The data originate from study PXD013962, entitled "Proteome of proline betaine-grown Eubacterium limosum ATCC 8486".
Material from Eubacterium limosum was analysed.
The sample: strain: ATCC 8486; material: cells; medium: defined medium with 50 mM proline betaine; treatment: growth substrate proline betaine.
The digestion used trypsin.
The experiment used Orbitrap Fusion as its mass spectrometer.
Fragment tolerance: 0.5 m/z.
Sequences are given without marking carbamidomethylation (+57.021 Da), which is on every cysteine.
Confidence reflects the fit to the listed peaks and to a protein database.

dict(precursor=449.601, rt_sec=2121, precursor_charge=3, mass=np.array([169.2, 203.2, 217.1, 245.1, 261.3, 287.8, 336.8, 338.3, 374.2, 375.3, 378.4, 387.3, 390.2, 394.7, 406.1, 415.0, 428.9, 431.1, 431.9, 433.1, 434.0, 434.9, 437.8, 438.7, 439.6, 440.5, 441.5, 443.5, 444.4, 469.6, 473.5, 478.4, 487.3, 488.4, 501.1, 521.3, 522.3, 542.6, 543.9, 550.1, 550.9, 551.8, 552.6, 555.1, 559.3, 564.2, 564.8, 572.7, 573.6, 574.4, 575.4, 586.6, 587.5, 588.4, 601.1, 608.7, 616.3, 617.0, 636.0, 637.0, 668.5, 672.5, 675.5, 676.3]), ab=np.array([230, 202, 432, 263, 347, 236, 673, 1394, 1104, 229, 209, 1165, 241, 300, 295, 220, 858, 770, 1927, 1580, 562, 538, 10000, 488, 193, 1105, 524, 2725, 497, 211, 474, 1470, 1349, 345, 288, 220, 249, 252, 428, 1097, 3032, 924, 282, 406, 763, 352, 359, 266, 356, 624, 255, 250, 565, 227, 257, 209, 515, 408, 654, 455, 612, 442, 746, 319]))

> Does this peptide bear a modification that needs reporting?
No, none.

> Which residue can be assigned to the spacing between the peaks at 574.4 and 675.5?
The residue matching the gap of 101.1 is threonine (T), residue mass 101.0.

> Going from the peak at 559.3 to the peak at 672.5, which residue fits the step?
Measured gap 113.2 versus residue mass 113.1: a match to leucine or isoleucine (L/I).

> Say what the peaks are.
203.2: b2; 338.3: y6²⁺; 374.2: y3; 375.3: y3 isotope; 387.3: b8²⁺; 428.9: b9-H2O²⁺; 437.8: b9²⁺; 478.4: b10-H2O²⁺; 487.3: b10²⁺; 559.3: b6; 574.4: y5; 575.4: y5 isotope; 672.5: b7; 675.5: y6; 676.3: y6 isotope

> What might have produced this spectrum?
1. TTLTAAITTVLNK 0.99

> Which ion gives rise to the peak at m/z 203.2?
For m/z 203.2, the assignment is b2: the first 2 residues (TT), charge 1+.